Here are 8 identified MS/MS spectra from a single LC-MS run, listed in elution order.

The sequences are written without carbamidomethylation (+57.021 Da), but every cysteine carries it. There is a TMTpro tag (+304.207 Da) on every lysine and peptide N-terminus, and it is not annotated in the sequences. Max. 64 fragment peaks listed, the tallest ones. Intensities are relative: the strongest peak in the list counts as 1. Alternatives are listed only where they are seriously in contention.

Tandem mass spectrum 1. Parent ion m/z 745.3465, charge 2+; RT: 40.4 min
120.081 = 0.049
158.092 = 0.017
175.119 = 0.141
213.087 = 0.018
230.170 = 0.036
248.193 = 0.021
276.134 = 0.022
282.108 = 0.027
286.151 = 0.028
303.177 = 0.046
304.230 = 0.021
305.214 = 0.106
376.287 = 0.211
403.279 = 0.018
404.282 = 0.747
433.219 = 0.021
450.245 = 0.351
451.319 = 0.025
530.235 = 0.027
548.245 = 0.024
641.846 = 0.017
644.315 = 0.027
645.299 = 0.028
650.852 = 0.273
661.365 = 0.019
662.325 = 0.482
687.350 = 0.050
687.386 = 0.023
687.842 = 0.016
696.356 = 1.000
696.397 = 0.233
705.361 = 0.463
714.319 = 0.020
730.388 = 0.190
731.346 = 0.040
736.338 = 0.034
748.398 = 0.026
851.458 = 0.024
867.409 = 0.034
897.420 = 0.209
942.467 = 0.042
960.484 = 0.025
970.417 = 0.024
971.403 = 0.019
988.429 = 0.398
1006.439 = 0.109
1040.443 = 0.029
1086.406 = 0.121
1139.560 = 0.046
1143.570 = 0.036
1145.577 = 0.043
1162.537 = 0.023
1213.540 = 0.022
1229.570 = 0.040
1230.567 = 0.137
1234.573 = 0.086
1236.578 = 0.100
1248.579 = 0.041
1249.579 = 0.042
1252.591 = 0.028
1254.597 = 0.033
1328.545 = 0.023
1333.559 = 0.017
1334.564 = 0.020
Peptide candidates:
  VPCS(ph)PDFQR (confidence 99%)
Order not fixed by the main ion series: P2-C3, P5-D6
Matched peaks:
- 120.081: F immonium
- 158.092: y(1)-NH3
- 175.119: y(1)
- 213.087: int(PD)
- 276.134: int(FQ)
- 286.151: y(2)-NH3
- 303.177: y(2)
- 305.214: cleaved tag
- 376.287: a(1)
- 404.282: b(1)
- 433.219: y(3)-NH3
- 450.245: y(3)
- 548.245: y(4)-NH3
- 644.315: y(5)-H2O
- 645.299: y(5)-NH3
- 661.365: b(3)
- 662.325: y(5)
- 696.356: p-H3PO4++
- 730.388: b(4)-H3PO4
- 731.346: y(6)-H3PO4
- 736.338: p-H2O++
- 942.467: b(6)-H3PO4
- 988.429: y(8)-H3PO4
- 1040.443: b(6)
- 1086.406: y(8)

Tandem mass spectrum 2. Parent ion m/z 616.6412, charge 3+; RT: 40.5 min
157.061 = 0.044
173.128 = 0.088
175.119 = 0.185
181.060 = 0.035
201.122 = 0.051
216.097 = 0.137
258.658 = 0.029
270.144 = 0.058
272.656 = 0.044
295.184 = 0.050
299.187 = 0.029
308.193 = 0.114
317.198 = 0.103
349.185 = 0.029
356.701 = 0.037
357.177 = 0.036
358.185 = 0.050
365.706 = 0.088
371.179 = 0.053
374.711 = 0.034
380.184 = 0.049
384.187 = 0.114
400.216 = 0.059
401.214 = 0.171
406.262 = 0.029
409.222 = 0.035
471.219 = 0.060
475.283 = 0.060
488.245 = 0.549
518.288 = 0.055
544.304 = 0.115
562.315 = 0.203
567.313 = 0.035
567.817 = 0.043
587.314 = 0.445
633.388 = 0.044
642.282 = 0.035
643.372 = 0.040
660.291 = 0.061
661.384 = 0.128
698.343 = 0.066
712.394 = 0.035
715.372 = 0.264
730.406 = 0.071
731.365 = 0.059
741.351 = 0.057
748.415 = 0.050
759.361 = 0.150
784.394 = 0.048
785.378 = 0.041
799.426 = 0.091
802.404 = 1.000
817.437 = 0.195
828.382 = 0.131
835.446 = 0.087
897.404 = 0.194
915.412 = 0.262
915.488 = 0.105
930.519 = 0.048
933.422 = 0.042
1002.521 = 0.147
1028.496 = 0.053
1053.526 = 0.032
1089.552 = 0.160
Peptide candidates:
  TS(ph)SVSSISQVSPER (confidence 90%)
  T(ph)SSVSSISQVSPER (confidence 5%)
Order not fixed by the main ion series: S2-S3, P12-E13
Matched peaks under the best match:
- 173.128: int(SI-CO)
- 175.119: y(1)
- 201.122: int(SI)
- 216.097: int(SQ)
- 349.185: y(6)-H2O++
- 384.187: y(3)-NH3
- 401.214: y(3)
- 406.262: b(1)
- 471.219: y(4)-NH3
- 475.283: b(2)-H3PO4
- 488.245: y(4)
- 562.315: b(3)-H3PO4
- 587.314: y(5)
- 642.282: b(3)-H2O
- 660.291: b(3)
- 661.384: b(4)-H3PO4
- 698.343: y(6)-NH3
- 715.372: y(6)
- 731.365: a(4)
- 741.351: b(4)-H2O
- 748.415: b(5)-H3PO4
- 759.361: b(4)
- 784.394: y(7)-H2O
- 785.378: y(7)-NH3
- 802.404: y(7)
- 828.382: b(5)-H2O
- 835.446: b(6)-H3PO4
- 915.412: b(6)-H2O
- 915.488: y(8)
- 933.422: b(6)
- 1002.521: y(9)
- 1028.496: b(7)-H2O
- 1089.552: y(10)

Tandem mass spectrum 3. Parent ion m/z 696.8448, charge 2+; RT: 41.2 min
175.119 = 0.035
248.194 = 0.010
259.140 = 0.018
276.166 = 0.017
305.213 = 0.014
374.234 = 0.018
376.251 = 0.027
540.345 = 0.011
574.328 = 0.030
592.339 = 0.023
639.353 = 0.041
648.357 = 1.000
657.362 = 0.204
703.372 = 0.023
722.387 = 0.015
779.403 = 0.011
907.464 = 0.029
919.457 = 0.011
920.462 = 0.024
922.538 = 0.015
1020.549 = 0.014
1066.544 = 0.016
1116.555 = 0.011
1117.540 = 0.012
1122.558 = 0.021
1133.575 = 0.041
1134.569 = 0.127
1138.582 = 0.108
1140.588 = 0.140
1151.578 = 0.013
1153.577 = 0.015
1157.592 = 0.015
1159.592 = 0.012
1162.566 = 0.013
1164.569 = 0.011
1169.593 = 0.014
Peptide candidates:
  AFS(ph)EGQITR (confidence 90%)
Order not fixed by the main ion series: F2-S3, G5-I7
Matched peaks:
- 175.119: y(1)
- 259.140: y(2)-NH3
- 276.166: y(2)
- 305.213: cleaved tag
- 376.251: b(1)
- 574.328: y(5)
- 592.339: b(3)-H3PO4
- 703.372: y(6)
- 919.457: y(8)-H3PO4

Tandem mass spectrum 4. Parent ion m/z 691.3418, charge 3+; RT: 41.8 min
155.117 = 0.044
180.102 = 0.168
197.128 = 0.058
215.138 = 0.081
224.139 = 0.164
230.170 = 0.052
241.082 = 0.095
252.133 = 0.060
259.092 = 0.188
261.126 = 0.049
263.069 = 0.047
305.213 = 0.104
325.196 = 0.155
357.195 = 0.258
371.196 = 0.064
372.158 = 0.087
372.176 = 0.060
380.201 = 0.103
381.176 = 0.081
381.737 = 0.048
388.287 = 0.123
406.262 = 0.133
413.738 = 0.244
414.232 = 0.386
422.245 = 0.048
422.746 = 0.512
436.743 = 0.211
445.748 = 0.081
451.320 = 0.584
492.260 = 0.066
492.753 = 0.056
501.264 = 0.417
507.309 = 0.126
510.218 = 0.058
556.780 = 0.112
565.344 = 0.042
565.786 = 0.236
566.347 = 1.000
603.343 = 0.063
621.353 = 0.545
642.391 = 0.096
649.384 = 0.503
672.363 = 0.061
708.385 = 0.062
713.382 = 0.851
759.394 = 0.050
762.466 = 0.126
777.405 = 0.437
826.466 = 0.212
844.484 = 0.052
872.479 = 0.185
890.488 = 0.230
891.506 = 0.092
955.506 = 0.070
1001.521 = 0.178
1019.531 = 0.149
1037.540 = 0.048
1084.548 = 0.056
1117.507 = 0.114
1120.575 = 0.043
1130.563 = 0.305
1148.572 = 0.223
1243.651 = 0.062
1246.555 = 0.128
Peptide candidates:
  TTNSS(ph)LEEIM(ox)DK (confidence 95%)
Order not fixed by the main ion series: S5-L6
Matched peaks:
- 241.082: int(EE-H2O)
- 259.092: int(EE)
- 261.126: int(IM(ox))
- 263.069: int(M(ox)D)
- 305.213: cleaved tag
- 325.196: y(3)-CH4SO++
- 357.195: y(3)++
- 372.176: int(LEE)
- 381.737: y(4)-CH4SO++
- 406.262: b(1)
- 413.738: y(4)++
- 451.320: y(1)
- 507.309: b(2)
- 566.347: y(2)
- 603.343: b(3)-H2O
- 621.353: b(3)
- 649.384: y(3)-CH4SO
- 708.385: b(4)
- 713.382: y(3)
- 762.466: y(4)-CH4SO
- 777.405: b(5)-H3PO4
- 826.466: y(4)
- 890.488: b(6)-H3PO4
- 891.506: y(5)-CH4SO
- 955.506: y(5)
- 1019.531: b(7)-H3PO4
- 1084.548: y(6)
- 1117.507: b(7)
- 1148.572: b(8)-H3PO4
- 1246.555: b(8)

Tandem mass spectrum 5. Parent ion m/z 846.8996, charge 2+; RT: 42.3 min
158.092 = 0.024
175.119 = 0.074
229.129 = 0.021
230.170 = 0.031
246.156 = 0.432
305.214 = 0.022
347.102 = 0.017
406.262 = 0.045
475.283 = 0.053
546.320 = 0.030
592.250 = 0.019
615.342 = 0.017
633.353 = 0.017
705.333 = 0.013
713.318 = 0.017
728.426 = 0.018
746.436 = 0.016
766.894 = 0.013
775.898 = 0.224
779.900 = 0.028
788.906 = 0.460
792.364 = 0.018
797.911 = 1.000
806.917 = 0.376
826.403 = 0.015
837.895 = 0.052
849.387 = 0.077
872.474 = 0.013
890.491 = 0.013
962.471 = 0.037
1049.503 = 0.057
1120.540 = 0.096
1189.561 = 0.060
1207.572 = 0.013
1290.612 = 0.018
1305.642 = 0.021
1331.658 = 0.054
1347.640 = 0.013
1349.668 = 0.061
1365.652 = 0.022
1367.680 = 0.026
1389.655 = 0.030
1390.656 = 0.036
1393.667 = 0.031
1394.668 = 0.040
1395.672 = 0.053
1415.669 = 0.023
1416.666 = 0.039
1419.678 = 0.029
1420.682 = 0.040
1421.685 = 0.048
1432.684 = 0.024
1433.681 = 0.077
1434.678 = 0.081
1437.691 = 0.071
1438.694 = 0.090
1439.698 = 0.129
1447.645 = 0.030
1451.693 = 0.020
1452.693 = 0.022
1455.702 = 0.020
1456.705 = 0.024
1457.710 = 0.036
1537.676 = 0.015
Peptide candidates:
  TS(ph)ASIGSLCADAR (confidence 95%)
Order not fixed by the main ion series: C9-D11
Matched peaks:
- 158.092: y(1)-NH3
- 175.119: y(1)
- 229.129: y(2)-NH3
- 246.156: y(2)
- 305.214: cleaved tag
- 347.102: int(CAD)
- 406.262: b(1)
- 475.283: b(2)-H3PO4
- 546.320: b(3)-H3PO4
- 592.250: y(5)
- 633.353: b(4)-H3PO4
- 705.333: y(6)
- 713.318: b(4)-H2O
- 746.436: b(5)-H3PO4
- 792.364: y(7)
- 797.911: p-H3PO4++
- 826.403: b(5)-H2O
- 837.895: p-H2O++
- 849.387: y(8)
- 890.491: b(7)-H3PO4
- 962.471: y(9)
- 1049.503: y(10)
- 1120.540: y(11)
- 1189.561: y(12)-H3PO4
- 1349.668: b(11)-H3PO4
- 1447.645: b(11)

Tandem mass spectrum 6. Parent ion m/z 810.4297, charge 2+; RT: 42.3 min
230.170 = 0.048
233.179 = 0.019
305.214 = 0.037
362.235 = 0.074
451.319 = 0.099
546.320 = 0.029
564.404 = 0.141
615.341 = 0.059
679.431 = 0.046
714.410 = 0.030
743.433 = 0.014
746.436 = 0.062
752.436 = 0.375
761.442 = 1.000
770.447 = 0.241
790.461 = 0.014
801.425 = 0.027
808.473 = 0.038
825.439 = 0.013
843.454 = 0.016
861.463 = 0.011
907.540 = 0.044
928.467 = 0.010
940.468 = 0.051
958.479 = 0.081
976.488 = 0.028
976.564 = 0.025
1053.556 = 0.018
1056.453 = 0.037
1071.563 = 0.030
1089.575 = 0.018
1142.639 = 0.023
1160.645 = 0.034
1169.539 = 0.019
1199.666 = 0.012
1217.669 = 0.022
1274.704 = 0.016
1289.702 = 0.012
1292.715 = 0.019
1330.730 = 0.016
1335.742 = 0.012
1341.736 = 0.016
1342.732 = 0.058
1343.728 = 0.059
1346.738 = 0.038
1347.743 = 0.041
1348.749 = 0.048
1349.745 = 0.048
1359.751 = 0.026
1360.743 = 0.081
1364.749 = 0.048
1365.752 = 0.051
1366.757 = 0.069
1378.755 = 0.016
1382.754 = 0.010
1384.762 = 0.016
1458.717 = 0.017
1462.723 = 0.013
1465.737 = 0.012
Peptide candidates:
  GPSS(ph)VEDIK (confidence 98%)
Order not fixed by the main ion series: P2-S3
Matched peaks:
- 305.214: cleaved tag
- 362.235: b(1)
- 451.319: y(1)
- 546.320: b(3)
- 564.404: y(2)
- 615.341: b(4)-H3PO4
- 679.431: y(3)
- 714.410: b(5)-H3PO4
- 761.442: p-H3PO4++
- 790.461: y(4)-H2O
- 801.425: p-H2O++
- 808.473: y(4)
- 843.454: b(6)-H3PO4
- 907.540: y(5)
- 958.479: b(7)-H3PO4
- 976.564: y(6)-H3PO4
- 1056.453: b(7)
- 1071.563: b(8)-H3PO4
- 1160.645: y(8)-H3PO4
- 1169.539: b(8)

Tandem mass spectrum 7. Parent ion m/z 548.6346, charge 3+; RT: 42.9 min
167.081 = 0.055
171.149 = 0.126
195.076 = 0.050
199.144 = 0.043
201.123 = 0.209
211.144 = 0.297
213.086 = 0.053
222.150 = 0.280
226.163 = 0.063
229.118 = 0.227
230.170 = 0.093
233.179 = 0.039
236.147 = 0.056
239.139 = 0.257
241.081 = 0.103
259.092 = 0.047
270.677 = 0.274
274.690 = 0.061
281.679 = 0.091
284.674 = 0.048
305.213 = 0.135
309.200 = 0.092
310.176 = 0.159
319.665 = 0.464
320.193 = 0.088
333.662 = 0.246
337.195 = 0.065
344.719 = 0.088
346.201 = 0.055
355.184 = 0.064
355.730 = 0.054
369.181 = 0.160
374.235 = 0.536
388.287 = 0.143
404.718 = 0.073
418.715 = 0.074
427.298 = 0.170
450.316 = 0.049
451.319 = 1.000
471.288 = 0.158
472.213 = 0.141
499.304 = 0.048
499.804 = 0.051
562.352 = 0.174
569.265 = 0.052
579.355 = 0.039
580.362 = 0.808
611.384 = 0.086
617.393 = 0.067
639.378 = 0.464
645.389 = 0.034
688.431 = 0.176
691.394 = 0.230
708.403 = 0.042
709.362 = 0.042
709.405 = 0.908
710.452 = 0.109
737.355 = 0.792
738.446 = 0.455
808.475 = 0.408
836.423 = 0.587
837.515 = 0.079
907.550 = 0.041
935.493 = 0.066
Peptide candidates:
  S(ph)PPAVVEEK (confidence 99%)
Order not fixed by the main ion series: P3-A4
Matched peaks:
- 171.149: int(VV-CO)
- 199.144: int(VV)
- 201.123: int(VE-CO)
- 226.163: y(1)++
- 229.118: int(VE)
- 241.081: int(EE-H2O)
- 259.092: int(EE)
- 281.679: y(2)-H2O++
- 305.213: cleaved tag
- 346.201: y(3)-H2O++
- 451.319: y(1)
- 471.288: b(2)-H3PO4
- 472.213: b(1)
- 562.352: y(2)-H2O
- 569.265: b(2)
- 580.362: y(2)
- 639.378: b(4)-H3PO4
- 691.394: y(3)-H2O
- 709.362: a(4)
- 709.405: y(3)
- 737.355: b(4)
- 738.446: b(5)-H3PO4
- 808.475: y(4)
- 836.423: b(5)
- 837.515: b(6)-H3PO4
- 907.550: y(5)
- 935.493: b(6)

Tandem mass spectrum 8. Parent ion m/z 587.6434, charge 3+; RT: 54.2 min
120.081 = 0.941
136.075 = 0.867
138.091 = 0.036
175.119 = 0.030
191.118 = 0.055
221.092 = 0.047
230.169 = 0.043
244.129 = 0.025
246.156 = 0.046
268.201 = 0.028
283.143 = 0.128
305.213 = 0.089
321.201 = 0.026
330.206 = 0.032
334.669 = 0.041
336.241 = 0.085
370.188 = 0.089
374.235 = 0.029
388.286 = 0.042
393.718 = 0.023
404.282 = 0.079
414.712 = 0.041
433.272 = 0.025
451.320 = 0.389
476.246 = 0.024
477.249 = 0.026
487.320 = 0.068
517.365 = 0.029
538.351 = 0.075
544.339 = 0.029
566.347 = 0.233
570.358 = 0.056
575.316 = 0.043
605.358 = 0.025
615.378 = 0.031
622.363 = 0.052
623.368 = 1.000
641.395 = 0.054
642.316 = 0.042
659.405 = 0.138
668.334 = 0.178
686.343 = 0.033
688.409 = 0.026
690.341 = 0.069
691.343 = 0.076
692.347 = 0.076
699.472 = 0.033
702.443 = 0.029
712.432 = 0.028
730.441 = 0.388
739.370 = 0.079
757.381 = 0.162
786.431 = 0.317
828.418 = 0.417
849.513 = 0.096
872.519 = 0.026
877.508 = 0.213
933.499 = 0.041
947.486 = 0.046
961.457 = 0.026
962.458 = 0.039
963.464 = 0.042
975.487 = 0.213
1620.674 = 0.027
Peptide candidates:
  S(ph)LTAAFYGDK (confidence 99%)
Order not fixed by the main ion series: S1-T3
Matched peaks:
- 120.081: F immonium
- 136.075: Y immonium
- 221.092: int(YG)
- 244.129: int(TAA)
- 305.213: cleaved tag
- 393.718: y(4)++
- 451.320: y(1)
- 487.320: b(2)-H3PO4
- 566.347: y(2)
- 605.358: y(3)-H2O
- 623.368: y(3)
- 659.405: b(4)-H3PO4
- 668.334: b(3)-H2O
- 686.343: b(3)
- 730.441: b(5)-H3PO4
- 739.370: b(4)-H2O
- 757.381: b(4)
- 786.431: y(4)
- 828.418: b(5)
- 877.508: b(6)-H3PO4
- 933.499: y(5)
- 947.486: a(6)
- 975.487: b(6)

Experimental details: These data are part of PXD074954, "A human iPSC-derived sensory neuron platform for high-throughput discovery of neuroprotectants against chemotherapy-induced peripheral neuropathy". The specimen is from Homo sapiens. Conditions of this sample: run type: fraction series; extract: Fe-NTA phosphopeptide enrichment; fraction: 23. The sample was digested using trypsin. Instrument: Orbitrap Ascend (fragmentation by HCD).